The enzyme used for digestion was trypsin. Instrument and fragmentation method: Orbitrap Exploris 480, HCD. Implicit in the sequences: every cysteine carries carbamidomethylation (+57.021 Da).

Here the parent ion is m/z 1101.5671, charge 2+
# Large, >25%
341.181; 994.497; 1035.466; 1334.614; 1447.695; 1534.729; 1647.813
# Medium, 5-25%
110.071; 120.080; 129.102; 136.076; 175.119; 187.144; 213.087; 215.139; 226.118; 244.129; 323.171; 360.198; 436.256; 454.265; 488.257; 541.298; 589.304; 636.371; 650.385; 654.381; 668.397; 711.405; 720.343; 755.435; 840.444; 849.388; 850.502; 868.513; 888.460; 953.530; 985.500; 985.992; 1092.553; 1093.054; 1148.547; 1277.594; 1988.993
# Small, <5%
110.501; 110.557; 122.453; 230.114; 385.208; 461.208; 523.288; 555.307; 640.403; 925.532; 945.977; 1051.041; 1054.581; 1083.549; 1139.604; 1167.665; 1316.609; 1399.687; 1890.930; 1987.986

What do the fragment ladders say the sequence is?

The precursor ion (m/z 1101.5671, charge 2+) has a neutral mass of 2201.120 Da.

The y series goes from the C-terminus, and its starting value is water plus a proton (19.018):
y1 175.119: +156.101 = R
y3 360.198: +185.079 = possibly A + N, or G + Q
y4 488.257: +128.059 = Q
y5 589.304: +101.047 = T
y6 720.343: +131.039 = M
y7 849.388: +129.045 = E
y8 1035.466: +186.078 = W
y9 1148.547: +113.081 = L/I
y10 1277.594: +129.047 = E
y11 1334.614: +57.020 = G
y12 1447.695: +113.081 = L/I
y13 1534.729: +87.034 = S
y14 1647.813: +113.084 = L/I
y16 1890.930: +243.117 = possibly D + K, or G + W, or R + S
y17 1987.986: +97.056 = P
What remains between the final y ion and the whole peptide (MH+)? 214.14 = possibly L/I + T

From the N-terminus, the b series, with one proton (1.007) as its origin:
b2 215.139: +214.132 = possibly L/I + T
b ion 555.307: +340.168 = a gap, left open
b ion 668.397: +113.090 = L/I
b ion 755.435: +87.038 = S
b ion 868.513: +113.078 = L/I
b ion 925.532: +57.019 = G
b ion 1054.581: +129.049 = E
b ion 1167.665: +113.084 = L/I

That gives [gap 214.132]P[gap 243.117]LSLGELWEMTQ[gap 185.079]R; these steps do not settle the rest. L = Leu or Ile.

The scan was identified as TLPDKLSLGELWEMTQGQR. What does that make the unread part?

214.132: TL, 214.132 by calculation
243.117: DK, 243.122 by calculation
185.079: GQ, 185.080 by calculation
Its calculated mass is 2201.115 Da, and the precursor gives 2201.120.

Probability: 0.99
Assigned peaks:
175.119 y1
187.144 a2
213.087 int. PD
215.139 b2
230.114 int. TQ
244.129 int. DK
341.181 int. PDK
360.198 y3
454.265 b9-H2O(2+)
488.257 y4
541.298 int. PDKLS
555.307 b5
589.304 y5
640.403 a6
650.385 b6-H2O
654.381 int. PDKLSL
668.397 b6
720.343 y6
755.435 b7
849.388 y7
850.502 b8-H2O
868.513 b8
888.460 y15(2+)
925.532 b9
945.977 y16(2+)
985.500 y17-H2O(2+)
985.992 y17-NH3(2+)
994.497 y17(2+)
1035.466 y8
1051.041 y18(2+)
1054.581 b10
1092.553 precursor-H2O(2+)
1093.054 precursor-NH3(2+)
1148.547 y9
1167.665 b11
1277.594 y10
1316.609 y11-H2O
1334.614 y11
1447.695 y12
1534.729 y13
1647.813 y14
1890.930 y16
1987.986 y17
1988.993 y17+i